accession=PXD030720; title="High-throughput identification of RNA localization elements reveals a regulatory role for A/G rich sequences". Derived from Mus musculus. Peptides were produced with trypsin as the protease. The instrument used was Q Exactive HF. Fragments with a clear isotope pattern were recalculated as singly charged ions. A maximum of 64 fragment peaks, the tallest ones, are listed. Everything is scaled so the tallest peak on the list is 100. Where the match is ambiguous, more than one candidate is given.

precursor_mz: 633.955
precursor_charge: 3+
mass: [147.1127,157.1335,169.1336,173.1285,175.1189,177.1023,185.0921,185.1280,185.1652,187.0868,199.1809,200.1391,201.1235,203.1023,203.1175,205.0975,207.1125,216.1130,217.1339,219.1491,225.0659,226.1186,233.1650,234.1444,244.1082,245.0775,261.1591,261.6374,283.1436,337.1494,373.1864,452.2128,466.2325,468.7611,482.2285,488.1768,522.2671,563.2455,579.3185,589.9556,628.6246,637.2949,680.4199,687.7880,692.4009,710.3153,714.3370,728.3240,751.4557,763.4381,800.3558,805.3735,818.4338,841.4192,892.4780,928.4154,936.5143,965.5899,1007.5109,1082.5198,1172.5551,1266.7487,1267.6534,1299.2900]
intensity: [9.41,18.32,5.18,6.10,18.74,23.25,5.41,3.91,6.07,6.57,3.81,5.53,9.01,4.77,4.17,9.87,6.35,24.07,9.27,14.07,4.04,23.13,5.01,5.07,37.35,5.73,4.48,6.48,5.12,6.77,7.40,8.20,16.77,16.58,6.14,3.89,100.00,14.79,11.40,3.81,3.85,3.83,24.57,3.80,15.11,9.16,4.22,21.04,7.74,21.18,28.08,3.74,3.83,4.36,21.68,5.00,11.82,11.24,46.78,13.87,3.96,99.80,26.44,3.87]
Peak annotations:
mz,ion
175.1189,y1+ +R
522.2671,y4+ +PSY
261.6374,y4++
637.2949,y5+ +D
800.3558,y6+ +Y
928.4154,y7+ +Q
728.3240,b6+
563.2455,b5-H2O+
710.3153,b6-H2O+
373.1864,PQF internal
452.2128,PEPQ internal
Peptide: EPEPQFPFQYDPSYR
Match probability: 0.90
PTMs: none
Calculated mass: 1898.8475 Da
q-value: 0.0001
From protein: G-protein coupled receptor-associated sorting protein 1 (Gprasp1, Q5U4C1)
Position in protein: 1056-1070
Observed mass: 1898.843 Da